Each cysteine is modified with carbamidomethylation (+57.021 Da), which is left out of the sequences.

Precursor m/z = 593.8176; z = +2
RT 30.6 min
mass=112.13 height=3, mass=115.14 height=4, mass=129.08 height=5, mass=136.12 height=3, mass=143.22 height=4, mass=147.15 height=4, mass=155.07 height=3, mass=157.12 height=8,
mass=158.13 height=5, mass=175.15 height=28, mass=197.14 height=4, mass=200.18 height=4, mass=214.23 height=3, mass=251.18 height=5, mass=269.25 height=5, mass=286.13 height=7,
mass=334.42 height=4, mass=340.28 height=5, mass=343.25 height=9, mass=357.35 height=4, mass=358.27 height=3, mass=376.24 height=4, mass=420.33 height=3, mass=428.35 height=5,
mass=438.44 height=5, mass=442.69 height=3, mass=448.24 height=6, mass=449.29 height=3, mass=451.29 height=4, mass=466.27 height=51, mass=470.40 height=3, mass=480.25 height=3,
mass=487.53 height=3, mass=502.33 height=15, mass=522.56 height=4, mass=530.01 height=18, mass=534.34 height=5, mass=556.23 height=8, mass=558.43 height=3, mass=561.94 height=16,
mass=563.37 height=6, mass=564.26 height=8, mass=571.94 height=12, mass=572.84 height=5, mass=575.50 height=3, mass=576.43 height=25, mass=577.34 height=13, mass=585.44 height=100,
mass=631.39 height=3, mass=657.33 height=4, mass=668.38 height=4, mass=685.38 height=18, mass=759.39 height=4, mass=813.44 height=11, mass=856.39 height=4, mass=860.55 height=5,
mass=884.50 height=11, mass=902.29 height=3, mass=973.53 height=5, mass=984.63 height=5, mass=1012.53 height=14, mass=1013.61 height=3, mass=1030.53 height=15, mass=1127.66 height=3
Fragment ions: 175.15: y1 +R | 502.33: y4 +QAQ | 631.39: y5 +E | 759.39: y6 +Q | 860.55: y7 +T | 973.53: y8 +I | 1030.53: y9 +G | 214.23: b2 +RG | 428.35: b4 +IT | 556.23: b5 +Q | 685.38: b6 +E | 343.25: b6(2+) | 813.44: b7 +Q | 884.50: b8 +A | 1012.53: b9 +Q | 157.12: y1-H2O | 286.13: y2-NH3 | 197.14: b2-NH3 | 668.38: b6-NH3 | 129.08: a1
Ranking:
- RGITQEQAQR - almost certain
PTMs: none
Formula: C47H83N19O17
Share of listed intensity explained: 32%
Bonds covered: 9 of 9
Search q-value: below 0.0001
Neutral mass: 1185.621 Da

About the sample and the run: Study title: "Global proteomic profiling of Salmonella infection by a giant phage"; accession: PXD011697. Origin (species): Salmonella phage SPN3US. Conditions of this sample: material: cells; medium: M9CA medium with glucose. Proteins were digested with trypsin. Source instrument: Orbitrap Fusion Lumos. Fragments were measured at unit resolution, so match them within 0.5 m/z.